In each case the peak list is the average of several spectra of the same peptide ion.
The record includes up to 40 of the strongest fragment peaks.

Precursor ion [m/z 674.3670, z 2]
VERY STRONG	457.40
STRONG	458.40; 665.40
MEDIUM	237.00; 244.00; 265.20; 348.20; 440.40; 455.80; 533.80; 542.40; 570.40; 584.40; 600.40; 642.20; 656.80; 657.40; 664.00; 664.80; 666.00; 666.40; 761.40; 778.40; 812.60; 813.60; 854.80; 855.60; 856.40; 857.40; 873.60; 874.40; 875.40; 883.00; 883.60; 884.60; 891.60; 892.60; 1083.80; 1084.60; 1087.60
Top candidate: TYTVANQLPVNK [very high, 99%]
Chemical formula: C60H98N16O19 | Intensity explained: 62% | Order not fixed by the main ion series: T1-Y2, T3-V4, N6-Q7, P9-V10, N11-K12
Annotation: 457.40 (y4); 570.40 (y5); 812.60 (y7); 883.60 (y8); 1083.80 (y10); 542.40 (y10++); 265.20 (b2); 778.40 (b7); 891.60 (b8); 1087.60 (b10); 440.40 (y4-NH3); 348.20 (b3-H2O); 761.40 (b7-NH3); 873.60 (b8-H2O); 665.40 (prec-H2O++); 458.40 (y4 isotope); 813.60 (y7 isotope); 884.60 (y8 isotope); 892.60 (b8 isotope)

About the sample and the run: Taxonomy: Danio rerio. Ion dissociation was performed by CID. Low-resolution MS/MS; allow 0.5 m/z on fragment masses.